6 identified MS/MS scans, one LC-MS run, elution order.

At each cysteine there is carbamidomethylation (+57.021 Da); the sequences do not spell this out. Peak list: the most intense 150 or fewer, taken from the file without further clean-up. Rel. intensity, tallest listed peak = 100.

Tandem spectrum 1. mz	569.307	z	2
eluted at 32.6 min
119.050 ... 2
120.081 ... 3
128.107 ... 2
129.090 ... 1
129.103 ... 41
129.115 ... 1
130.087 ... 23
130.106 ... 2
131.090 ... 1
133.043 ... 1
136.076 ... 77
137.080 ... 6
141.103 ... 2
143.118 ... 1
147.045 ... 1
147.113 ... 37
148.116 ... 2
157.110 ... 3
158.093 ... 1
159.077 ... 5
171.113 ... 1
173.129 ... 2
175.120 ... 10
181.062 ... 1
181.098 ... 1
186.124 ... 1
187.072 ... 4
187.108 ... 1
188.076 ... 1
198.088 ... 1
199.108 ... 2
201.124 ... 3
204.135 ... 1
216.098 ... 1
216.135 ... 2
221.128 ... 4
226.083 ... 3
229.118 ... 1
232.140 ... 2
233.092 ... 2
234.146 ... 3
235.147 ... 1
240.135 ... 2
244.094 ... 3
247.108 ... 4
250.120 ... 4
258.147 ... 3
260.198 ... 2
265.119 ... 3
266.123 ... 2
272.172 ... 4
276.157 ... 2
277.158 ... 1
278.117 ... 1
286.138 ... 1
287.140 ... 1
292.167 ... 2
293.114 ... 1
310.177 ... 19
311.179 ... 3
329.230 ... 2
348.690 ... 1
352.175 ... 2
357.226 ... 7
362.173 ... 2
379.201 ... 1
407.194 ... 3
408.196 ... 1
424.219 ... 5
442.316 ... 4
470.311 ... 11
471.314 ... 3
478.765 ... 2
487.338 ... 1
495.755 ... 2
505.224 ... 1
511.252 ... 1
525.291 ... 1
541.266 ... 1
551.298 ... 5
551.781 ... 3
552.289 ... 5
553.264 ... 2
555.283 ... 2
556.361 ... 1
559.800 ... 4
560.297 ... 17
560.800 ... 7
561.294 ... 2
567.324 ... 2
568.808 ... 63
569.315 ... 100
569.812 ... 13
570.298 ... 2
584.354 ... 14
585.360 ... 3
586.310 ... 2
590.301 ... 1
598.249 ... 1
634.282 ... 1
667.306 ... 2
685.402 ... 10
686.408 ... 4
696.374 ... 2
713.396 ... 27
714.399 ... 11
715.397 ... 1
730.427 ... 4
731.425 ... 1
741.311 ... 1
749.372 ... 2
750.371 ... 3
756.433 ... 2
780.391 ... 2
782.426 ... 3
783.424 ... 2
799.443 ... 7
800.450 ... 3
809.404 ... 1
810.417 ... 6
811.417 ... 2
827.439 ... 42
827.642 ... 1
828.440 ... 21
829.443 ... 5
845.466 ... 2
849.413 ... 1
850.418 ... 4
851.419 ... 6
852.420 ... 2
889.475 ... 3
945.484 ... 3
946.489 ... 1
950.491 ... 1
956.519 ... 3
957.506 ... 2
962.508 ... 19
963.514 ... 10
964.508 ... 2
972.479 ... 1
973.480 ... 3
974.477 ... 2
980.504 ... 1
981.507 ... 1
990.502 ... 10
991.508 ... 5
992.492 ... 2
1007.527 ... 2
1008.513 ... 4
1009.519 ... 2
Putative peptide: RTVLNENYK at M+1
Match probability: 0.99
Chemical formula: C49H81N15O16
Monoisotopic mass: 1135.5986 Da
Bonds covered: 7 of 8
Identified fragments: 129.10 y1-H2O, 129.12 a1, 130.09 y1-NH3, 130.11 y1-H2O iso1, 131.09 y1-NH3 iso1, 136.08 Y immonium, 137.08 Y immonium iso1, 147.11 y1, 148.12 y1 iso1, 173.13 int. TV-CO, 201.12 int. TV, 216.10 int. NE-CO, 226.08 int. NE-H2O, 244.09 int. NE, 250.12 int. NY-CO, 278.12 int. NY, 292.17 y2-H2O, 310.18 y2, 311.18 y2 iso1, 329.23 a3, 348.69 b6-NH3^2+, 357.23 b3, 407.19 y3-NH3, 408.20 y3-NH3 iso1, 424.22 y3, 442.32 a4, 470.31 b4, 471.31 b4 iso1, 495.76 b8^2+, 553.26 y4, 556.36 a5, 559.80 precursor-H2O^2+, 560.30 precursor-NH3^2+, 560.80 precursor-NH3^2+ iso1, 567.32 b5-NH3, 568.81 precursor^2+, 584.35 b5, 585.36 b5 iso1, 667.31 y5, 685.40 a6, 686.41 a6 iso1, 696.37 b6-NH3, 713.40 b6, 714.40 b6 iso1, 715.40 b6 iso2, 780.39 y6, 799.44 a7, 800.45 a7 iso1, 810.42 b7-NH3, 811.42 b7-NH3 iso1, 827.44 b7, 828.44 b7 iso1, 829.44 b7 iso2, 962.51 a8, 963.51 a8 iso1, 973.48 b8-NH3, 974.48 b8-NH3 iso1, 980.50 y8, 981.51 y8 iso1, 990.50 b8, 991.51 b8 iso1

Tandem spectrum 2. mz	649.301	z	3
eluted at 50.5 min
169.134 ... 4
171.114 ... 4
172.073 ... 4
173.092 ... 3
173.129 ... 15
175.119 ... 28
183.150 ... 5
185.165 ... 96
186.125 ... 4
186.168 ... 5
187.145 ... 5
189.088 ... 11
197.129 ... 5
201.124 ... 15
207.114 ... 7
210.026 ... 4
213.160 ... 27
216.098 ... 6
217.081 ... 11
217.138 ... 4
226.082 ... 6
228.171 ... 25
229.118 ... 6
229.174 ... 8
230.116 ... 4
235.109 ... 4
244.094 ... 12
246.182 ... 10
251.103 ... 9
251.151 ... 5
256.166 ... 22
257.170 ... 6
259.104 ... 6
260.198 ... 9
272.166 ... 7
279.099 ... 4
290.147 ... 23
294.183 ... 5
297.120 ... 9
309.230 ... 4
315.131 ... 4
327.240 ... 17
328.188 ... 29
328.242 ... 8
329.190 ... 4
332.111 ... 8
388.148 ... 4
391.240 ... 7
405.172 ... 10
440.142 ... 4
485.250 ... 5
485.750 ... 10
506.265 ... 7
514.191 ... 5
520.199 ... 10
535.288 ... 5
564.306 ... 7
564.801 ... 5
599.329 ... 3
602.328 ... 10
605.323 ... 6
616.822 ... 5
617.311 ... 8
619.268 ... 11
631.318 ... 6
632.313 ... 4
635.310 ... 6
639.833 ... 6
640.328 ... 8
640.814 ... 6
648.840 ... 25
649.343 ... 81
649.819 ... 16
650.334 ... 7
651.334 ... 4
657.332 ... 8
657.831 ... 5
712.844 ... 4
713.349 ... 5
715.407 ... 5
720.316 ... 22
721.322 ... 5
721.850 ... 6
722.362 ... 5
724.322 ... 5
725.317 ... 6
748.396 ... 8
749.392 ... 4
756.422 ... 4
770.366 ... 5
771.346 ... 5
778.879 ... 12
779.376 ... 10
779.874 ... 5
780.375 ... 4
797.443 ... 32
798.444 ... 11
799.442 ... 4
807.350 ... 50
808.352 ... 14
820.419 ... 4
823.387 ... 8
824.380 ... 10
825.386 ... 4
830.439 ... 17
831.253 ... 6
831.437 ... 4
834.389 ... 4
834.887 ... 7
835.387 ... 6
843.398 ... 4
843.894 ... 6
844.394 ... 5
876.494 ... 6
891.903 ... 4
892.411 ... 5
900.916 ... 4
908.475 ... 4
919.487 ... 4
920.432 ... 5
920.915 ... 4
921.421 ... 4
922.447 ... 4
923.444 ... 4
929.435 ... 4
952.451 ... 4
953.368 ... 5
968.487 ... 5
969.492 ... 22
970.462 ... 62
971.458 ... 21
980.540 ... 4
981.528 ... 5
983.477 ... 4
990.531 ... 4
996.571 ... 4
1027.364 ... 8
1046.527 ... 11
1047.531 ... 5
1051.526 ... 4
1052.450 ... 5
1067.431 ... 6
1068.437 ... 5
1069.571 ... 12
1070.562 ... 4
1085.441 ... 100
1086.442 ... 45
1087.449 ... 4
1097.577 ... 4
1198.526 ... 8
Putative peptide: SGNENEADHNKLEDMIK at M+2
Match probability: 0.90
Chemical formula: C78H126N24O32S
Monoisotopic mass: 1942.8691 Da
Bonds covered: 12 of 16
Identified fragments: 259.10 b3, 260.20 y2, 388.15 b4, 391.24 y3, 506.27 y4, 564.31 y9^2+, 635.31 y5, 657.33 y11^2+, 657.83 y11^2+ iso1, 712.84 y12-H2O^2+, 713.35 y12-NH3^2+, 721.85 y12^2+, 748.40 y6, 749.39 y6 iso1, 770.37 y13-NH3^2+, 778.88 y13^2+, 779.38 y13^2+ iso1, 779.87 y13^2+ iso2, 780.38 y13^2+ iso3, 834.39 y14-H2O^2+, 834.89 y14-NH3^2+, 835.39 y14-NH3^2+ iso1, 843.40 y14^2+, 843.89 y14^2+ iso1, 844.39 y14^2+ iso2, 876.49 y7, 891.90 y15-NH3^2+, 892.41 y15-NH3^2+ iso1, 920.43 y16-NH3^2+, 990.53 y8

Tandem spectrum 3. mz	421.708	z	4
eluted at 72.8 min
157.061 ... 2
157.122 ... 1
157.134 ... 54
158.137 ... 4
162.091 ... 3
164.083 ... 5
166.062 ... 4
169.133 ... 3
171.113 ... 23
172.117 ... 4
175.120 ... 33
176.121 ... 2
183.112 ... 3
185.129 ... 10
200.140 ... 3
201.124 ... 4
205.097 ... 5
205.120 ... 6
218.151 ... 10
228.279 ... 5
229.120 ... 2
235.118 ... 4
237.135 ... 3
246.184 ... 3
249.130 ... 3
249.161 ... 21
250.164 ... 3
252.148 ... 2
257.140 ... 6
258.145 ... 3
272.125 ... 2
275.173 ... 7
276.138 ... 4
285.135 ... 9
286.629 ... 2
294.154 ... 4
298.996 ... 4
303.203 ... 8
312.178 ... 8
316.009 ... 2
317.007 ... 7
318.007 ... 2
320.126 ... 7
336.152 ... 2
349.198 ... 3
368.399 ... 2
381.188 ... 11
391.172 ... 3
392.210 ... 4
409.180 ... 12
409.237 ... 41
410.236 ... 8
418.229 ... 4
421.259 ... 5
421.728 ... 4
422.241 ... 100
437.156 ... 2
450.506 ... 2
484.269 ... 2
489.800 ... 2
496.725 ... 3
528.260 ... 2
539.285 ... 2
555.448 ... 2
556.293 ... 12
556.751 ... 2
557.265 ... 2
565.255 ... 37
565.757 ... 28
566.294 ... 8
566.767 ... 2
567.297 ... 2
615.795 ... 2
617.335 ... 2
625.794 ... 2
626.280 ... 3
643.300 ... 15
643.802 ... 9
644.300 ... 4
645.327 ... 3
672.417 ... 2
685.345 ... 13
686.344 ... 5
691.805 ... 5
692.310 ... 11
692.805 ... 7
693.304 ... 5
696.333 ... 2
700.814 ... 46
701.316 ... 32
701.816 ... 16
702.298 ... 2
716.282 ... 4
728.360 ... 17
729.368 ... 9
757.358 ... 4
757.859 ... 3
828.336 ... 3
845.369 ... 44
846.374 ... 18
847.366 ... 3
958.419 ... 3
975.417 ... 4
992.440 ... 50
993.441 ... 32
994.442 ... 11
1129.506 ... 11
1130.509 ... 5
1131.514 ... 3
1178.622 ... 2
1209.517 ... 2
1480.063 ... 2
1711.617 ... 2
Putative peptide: VALN(+0.98)GVHFCEFPHR
Match probability: 0.90
Chemical formula: C76H110N22O20S
Monoisotopic mass: 1682.7987 Da
Bonds covered: 11 of 13
Identified fragments: 157.13 int. AL-CO, 158.14 int. AL-CO iso1, 171.11 b2, 172.12 b2 iso1, 175.12 y1, 176.12 y1 iso1, 185.13 int. AL, 205.12 y3^2+, 229.12 y5^3+, 235.12 int. PH, 237.14 int. VH, 257.14 int. HF-CO, 258.15 int. HF-CO iso1, 272.13 int. N(+0.98)GV, 285.14 int. HF, 312.18 y2, 392.21 y3-NH3, 409.24 y3, 496.73 y7^2+, 556.29 y4, 556.75 y8-NH3^2+, 565.26 y8^2+, 565.76 y8^2+ iso1, 643.30 y10^2+, 643.80 y10^2+ iso1, 644.30 y10^2+ iso2, 685.35 y5, 686.34 y5 iso1, 691.81 y11-H2O^2+, 692.31 y11-NH3^2+, 700.81 y11^2+, 701.32 y11^2+ iso1, 701.82 y11^2+ iso2, 757.36 y12^2+, 757.86 y12^2+ iso1, 828.34 y6-NH3, 845.37 y6, 846.37 y6 iso1, 975.42 y7-NH3, 992.44 y7, 993.44 y7 iso1, 994.44 y7 iso2, 1129.51 y8, 1130.51 y8 iso1, 1131.51 y8 iso2

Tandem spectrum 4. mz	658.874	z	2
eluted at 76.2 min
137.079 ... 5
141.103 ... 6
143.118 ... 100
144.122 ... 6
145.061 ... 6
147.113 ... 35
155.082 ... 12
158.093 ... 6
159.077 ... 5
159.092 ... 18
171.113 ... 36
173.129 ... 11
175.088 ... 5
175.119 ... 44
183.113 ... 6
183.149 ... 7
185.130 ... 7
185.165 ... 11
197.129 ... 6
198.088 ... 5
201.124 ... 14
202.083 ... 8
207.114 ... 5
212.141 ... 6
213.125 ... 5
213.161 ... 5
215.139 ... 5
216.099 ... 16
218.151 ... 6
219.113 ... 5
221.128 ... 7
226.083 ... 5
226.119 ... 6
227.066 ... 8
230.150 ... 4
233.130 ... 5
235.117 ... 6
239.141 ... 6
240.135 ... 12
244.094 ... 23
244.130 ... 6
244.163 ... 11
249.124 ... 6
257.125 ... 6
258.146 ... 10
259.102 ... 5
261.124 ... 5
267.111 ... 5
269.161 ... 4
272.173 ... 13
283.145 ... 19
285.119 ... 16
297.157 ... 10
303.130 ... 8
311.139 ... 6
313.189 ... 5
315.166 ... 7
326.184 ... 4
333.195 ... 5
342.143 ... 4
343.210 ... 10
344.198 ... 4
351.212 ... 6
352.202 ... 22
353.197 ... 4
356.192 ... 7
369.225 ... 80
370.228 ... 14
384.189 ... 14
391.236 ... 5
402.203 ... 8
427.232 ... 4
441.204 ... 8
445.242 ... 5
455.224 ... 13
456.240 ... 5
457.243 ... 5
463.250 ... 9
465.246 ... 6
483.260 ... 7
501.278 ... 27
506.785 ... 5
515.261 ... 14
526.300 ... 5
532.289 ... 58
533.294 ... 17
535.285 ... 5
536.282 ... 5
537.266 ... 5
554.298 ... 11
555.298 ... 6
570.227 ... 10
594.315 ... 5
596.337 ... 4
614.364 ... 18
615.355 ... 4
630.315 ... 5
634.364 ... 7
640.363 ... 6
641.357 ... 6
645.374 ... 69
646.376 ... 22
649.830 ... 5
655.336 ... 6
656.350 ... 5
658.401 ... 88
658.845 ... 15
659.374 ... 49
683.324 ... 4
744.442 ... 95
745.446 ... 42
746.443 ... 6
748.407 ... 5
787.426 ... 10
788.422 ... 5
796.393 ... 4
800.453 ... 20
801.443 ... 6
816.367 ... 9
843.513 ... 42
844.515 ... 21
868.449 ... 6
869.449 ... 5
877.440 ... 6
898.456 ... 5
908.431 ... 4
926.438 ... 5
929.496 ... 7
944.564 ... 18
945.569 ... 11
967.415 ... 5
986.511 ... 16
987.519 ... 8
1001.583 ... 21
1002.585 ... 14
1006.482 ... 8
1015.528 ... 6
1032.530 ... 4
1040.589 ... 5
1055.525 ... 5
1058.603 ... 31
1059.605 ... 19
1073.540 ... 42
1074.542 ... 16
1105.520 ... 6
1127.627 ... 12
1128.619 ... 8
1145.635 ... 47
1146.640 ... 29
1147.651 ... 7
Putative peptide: GLSGGTVVIYPPR at M+1
Match probability: 0.99
Chemical formula: C60H98N16O17
Monoisotopic mass: 1314.7296 Da
Bonds covered: 11 of 12
Identified fragments: 143.12 a2, 144.12 a2 iso1, 145.06 int. SG, 158.09 y1-NH3, 159.08 int. GT, 171.11 b2, 173.13 int. LS-CO, 175.12 y1, 183.11 int. LS-H2O, 185.17 int. VI-CO, 198.09 int. GGT-H2O, 201.12 int. LS, 202.08 int. SGG, 213.16 int. VI, 216.10 int. GGT, 230.15 a3, 233.13 int. YP-CO, 240.14 b3-H2O, 258.15 b3, 261.12 int. YP, 272.17 y2, 297.16 b4-H2O, 303.13 int. SGGT, 315.17 b4, 351.21 y3-H2O, 352.20 y3-NH3, 369.23 y3, 370.23 y3 iso1, 455.22 b6-H2O, 515.26 y4-NH3, 532.29 y4, 533.29 y4 iso1, 554.30 b7-H2O, 555.30 b7-H2O iso1, 645.37 y5, 646.38 y5 iso1, 744.44 y6, 745.45 y6 iso1, 746.44 y6 iso2, 843.51 y7, 844.52 y7 iso1, 944.56 y8, 945.57 y8 iso1, 1001.58 y9, 1002.59 y9 iso1, 1040.59 y10-H2O, 1058.60 y10, 1059.61 y10 iso1, 1127.63 y11-H2O, 1145.64 y11, 1146.64 y11 iso1, 1147.65 y11 iso2

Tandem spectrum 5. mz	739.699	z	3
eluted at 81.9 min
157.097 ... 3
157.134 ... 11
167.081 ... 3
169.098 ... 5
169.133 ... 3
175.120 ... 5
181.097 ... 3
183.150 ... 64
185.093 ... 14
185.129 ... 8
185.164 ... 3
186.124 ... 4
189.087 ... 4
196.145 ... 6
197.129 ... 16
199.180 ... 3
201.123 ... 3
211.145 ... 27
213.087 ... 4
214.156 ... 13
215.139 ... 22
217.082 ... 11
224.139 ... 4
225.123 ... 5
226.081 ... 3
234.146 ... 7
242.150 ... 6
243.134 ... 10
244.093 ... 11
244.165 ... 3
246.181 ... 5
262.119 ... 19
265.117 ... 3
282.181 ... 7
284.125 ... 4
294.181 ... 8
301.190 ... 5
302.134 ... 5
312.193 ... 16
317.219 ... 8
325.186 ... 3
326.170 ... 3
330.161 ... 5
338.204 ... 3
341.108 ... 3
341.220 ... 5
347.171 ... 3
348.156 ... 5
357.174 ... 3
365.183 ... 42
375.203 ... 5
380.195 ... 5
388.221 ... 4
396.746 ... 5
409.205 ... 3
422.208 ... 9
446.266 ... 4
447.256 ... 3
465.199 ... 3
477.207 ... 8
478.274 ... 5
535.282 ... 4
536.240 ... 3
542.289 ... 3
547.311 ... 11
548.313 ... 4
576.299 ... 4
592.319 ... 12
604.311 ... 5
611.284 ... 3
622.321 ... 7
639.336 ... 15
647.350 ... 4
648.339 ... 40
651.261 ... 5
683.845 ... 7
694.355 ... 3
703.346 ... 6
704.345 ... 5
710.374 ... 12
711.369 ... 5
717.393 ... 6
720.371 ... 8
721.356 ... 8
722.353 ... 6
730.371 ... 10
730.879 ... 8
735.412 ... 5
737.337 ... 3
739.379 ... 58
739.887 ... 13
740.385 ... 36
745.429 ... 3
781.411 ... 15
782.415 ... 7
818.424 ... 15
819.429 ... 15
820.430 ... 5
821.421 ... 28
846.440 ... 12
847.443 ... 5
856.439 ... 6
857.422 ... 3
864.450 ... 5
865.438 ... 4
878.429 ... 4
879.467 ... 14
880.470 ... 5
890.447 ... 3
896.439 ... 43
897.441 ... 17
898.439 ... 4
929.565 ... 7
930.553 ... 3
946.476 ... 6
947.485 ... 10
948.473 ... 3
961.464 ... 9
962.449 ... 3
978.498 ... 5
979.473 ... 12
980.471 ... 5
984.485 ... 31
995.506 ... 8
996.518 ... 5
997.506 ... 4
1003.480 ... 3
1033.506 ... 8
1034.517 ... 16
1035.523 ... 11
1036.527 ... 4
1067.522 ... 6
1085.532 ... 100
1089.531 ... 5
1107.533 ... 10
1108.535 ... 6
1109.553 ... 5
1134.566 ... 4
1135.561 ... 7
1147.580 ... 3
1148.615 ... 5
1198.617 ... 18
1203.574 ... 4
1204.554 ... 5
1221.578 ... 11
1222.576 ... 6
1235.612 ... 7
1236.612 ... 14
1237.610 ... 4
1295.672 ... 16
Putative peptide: ELIEHLEDQNVDAYTEAVK at M+1
Match probability: 0.99
Chemical formula: C96H150N24O36
Monoisotopic mass: 2215.0645 Da
Bonds covered: 14 of 18
Identified fragments: 215.14 a2, 225.12 b2-H2O, 243.13 b2, 246.18 y2, 284.13 int. TEA-H2O, 302.13 int. TEA, 317.22 y3, 338.20 b3-H2O, 380.20 int. IEH, 446.27 y4, 465.20 int. AYTE, 547.31 y5, 548.31 y5 iso1, 604.31 b5-H2O, 622.32 b5, 710.37 y6, 717.39 b6-H2O, 735.41 b6, 781.41 y7, 782.42 y7 iso1, 846.44 b7-H2O, 847.44 b7-H2O iso1, 864.45 b7, 878.43 y8-H2O, 896.44 y8, 897.44 y8 iso1, 898.44 y8 iso2, 961.46 b8-H2O, 979.47 b8, 980.47 b8 iso1, 995.51 y9, 996.52 y9 iso1, 1089.53 b9-H2O, 1107.53 b9, 1108.54 precursor^2+, 1109.55 y10, 1203.57 b10-H2O, 1204.55 b10-NH3, 1221.58 b10, 1222.58 b10 iso1

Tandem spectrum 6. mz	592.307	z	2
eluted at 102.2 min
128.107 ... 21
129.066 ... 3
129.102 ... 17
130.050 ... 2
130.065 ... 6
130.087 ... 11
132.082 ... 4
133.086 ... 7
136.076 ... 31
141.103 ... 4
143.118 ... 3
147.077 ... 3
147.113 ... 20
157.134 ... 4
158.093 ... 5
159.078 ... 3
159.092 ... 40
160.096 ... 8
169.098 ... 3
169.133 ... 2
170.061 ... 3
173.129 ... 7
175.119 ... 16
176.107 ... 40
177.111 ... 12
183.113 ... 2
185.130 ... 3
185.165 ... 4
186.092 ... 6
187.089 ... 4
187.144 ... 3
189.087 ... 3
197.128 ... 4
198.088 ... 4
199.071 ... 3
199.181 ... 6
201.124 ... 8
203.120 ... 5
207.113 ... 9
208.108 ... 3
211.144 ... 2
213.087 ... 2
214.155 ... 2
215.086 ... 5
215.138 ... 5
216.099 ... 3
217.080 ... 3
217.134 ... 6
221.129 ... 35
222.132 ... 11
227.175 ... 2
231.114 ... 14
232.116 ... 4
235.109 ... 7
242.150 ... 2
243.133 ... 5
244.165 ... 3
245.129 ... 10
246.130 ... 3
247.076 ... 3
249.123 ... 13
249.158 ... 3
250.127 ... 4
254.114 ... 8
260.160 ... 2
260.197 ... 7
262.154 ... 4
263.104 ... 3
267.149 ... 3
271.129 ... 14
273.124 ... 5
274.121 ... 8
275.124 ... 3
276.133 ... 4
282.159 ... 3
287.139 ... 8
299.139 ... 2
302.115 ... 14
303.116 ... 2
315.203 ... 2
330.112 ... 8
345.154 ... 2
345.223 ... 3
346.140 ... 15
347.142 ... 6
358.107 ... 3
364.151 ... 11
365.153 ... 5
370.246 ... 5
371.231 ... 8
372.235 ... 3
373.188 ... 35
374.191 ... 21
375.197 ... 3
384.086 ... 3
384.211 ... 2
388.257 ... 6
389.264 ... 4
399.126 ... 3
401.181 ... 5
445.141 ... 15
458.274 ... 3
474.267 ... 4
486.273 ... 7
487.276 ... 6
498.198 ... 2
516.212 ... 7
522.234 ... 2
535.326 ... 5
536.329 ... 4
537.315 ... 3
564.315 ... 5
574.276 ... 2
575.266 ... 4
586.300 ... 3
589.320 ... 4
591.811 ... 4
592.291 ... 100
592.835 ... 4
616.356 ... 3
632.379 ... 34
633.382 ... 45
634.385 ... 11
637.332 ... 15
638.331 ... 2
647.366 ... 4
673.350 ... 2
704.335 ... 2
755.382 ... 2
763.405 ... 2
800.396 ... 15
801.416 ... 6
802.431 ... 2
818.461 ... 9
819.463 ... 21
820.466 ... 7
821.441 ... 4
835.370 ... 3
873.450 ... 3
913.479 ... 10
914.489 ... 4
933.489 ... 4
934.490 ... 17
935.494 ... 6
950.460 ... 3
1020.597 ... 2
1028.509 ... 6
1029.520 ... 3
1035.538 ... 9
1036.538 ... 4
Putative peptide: FTDWPFQIK at M+2
Match probability: 0.99
Chemical formula: C59H80N12O14
Monoisotopic mass: 1180.5917 Da
Bonds covered: 7 of 8
Identified fragments: 129.10 y1-H2O, 130.09 y1-NH3, 147.11 y1, 159.09 W immonium, 160.10 W immonium iso1, 221.13 a2, 222.13 a2 iso1, 231.11 b2-H2O, 232.12 b2-H2O iso1, 249.12 b2, 250.13 b2 iso1, 260.20 y2, 346.14 b3-H2O, 347.14 b3-H2O iso1, 364.15 b3, 365.15 b3 iso1, 370.25 y3-H2O, 371.23 y3-NH3, 372.24 y3-NH3 iso1, 373.19 int. PFQ, 388.26 y3, 389.26 y3 iso1, 486.27 int. PFQI, 535.33 y4, 536.33 y4 iso1, 632.38 y5, 633.38 y5 iso1, 634.39 y5 iso2, 818.46 y6, 819.46 y6 iso1, 820.47 y6 iso2, 933.49 y7, 934.49 y7 iso1, 935.49 y7 iso2

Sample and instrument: Source species: Bombyx mori. The sample: material: whole animal; time: pupa, day 3 post-pupation; stage: pupa. Digestion of the proteins employed trypsin. Peptides were fragmented with HCD and the spectra were recorded on Orbitrap Exploris 480.